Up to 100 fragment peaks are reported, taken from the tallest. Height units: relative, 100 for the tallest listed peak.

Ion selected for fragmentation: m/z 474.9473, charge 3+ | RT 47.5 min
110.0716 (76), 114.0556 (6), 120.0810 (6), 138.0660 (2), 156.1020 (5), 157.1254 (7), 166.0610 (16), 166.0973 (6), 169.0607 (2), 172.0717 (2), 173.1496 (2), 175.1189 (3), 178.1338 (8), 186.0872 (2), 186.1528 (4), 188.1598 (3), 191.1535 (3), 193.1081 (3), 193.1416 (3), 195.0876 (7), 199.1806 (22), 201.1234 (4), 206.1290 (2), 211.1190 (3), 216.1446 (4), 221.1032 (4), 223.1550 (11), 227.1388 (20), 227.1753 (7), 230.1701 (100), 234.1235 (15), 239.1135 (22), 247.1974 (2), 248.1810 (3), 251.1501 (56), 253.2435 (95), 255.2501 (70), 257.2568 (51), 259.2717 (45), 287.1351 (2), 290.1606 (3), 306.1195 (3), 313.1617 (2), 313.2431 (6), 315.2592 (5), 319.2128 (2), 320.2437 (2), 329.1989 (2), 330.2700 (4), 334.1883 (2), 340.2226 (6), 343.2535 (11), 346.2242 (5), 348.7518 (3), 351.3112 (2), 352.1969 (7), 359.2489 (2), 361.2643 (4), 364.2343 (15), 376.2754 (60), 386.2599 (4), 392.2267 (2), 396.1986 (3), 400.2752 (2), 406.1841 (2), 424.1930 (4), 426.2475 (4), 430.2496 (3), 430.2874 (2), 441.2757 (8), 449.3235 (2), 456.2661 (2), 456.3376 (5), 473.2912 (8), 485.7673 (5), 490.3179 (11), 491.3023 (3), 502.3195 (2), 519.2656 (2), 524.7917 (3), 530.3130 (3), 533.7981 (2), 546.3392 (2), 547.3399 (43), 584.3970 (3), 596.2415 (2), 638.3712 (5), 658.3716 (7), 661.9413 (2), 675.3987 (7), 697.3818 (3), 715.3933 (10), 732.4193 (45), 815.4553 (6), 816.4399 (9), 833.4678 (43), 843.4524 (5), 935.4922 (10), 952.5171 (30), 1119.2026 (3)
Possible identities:
- [Acetyl]-ALILHTGQGNK[TMT6plex] [99%]
Theoretical neutral mass: 1421.8194 Da | Error: +0.5 ppm | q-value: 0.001 | Observed mass: 1421.820 Da
Ion assignments: 230.1701 -> tag ion | 110.0716 -> immonium H | 376.2754 -> y1+ | 732.4193 -> y5+ | 547.3399 -> y3+ | 833.4678 -> y6+ | 952.5171 -> y7-H2O+ | 227.1388 -> b2+ | 364.2343 -> internal-ILH | 490.3179 -> y2+ | 715.3933 -> y5-NH3+ | 816.4399 -> y6-NH3+ | 473.2912 -> y2-NH3+ | 675.3987 -> y4+ | 658.3716 -> y4-NH3+ | 352.1969 -> internal-LHT | 114.0556 -> b1+ | 815.4553 -> y6-H2O+ | 340.2226 -> b3+ | 485.7673 -> y7++ | 424.1930 -> internal-HTGQ | 530.3130 -> y3-NH3+ | 334.1883 -> internal-LHT-H2O | 287.1351 -> internal-TGQ | 359.2489 -> y1-NH3+ | 533.7981 -> y8-NH3++

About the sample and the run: Derived from Lathyrus oleraceus subsp. oleraceus. Sample conditions: material: seed protein isolate. The protease used was trypsin. The data come from Q Exactive.